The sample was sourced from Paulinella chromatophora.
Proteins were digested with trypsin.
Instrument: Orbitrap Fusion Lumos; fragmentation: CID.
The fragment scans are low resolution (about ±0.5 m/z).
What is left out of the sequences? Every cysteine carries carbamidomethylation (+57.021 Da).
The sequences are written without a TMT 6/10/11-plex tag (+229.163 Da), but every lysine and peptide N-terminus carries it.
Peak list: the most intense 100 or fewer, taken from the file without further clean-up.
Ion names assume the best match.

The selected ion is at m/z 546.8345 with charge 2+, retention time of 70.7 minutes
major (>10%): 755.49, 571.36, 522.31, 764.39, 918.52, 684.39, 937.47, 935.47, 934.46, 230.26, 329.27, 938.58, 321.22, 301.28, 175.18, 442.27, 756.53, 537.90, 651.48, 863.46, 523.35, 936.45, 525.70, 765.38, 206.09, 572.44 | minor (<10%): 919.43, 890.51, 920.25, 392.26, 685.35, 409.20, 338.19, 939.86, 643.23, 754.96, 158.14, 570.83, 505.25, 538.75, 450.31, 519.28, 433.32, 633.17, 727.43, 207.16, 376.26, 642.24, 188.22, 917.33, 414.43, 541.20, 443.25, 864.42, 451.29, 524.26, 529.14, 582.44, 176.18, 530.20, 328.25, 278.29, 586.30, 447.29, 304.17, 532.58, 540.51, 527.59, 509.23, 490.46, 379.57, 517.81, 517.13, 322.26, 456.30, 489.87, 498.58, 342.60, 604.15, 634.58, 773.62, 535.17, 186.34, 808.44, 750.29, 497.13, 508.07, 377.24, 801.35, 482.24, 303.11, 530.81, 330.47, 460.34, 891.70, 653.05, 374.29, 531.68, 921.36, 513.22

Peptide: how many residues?
Residues: 7.

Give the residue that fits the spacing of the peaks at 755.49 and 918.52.
The observed gap, 163.03, agrees with the residue mass of tyrosine (Y), 163.06.

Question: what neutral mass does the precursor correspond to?
1091.654 Da. Working: subtract the proton mass 1.00728 from the m/z, then multiply by 2.

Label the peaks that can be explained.
175.18 [y1]; 338.19 [y2]; 409.20 [y3]; 522.31 [y4]; 651.48 [y5]; 764.39 [y6]; 329.27 [b1]; 442.27 [b2]; 571.36 [b3]; 684.39 [b4]; 755.49 [b5]; 918.52 [b6]; 158.14 [y1-NH3]; 321.22 [y2-NH3]; 392.26 [y3-NH3]; 505.25 [y4-NH3]; 301.28 [a1]; 414.43 [a2]; 890.51 [a6]; 537.90 [precursor-H2O++]; 443.25 [b2 M+1]; 523.35 [y4 M+1]; 572.44 [b3 M+1]; 685.35 [b4 M+1]; 756.53 [b5 M+1]; 765.38 [y6 M+1]; 919.43 [b6 M+1]

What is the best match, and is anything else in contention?
VLELAYR, 0.99

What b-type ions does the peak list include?
b1, b2, b3, b4, b5 and b6.

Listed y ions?
y1, y2, y3, y4, y5 and y6.

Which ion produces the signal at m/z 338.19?
m/z 338.19 represents y2, namely the last 2 residues (YR), charge 1+.

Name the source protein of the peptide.
Phycobiliprotein ApcE (apcE, B1X3X8), residues 355 to 361 (not unique: other genes encoding it, 1).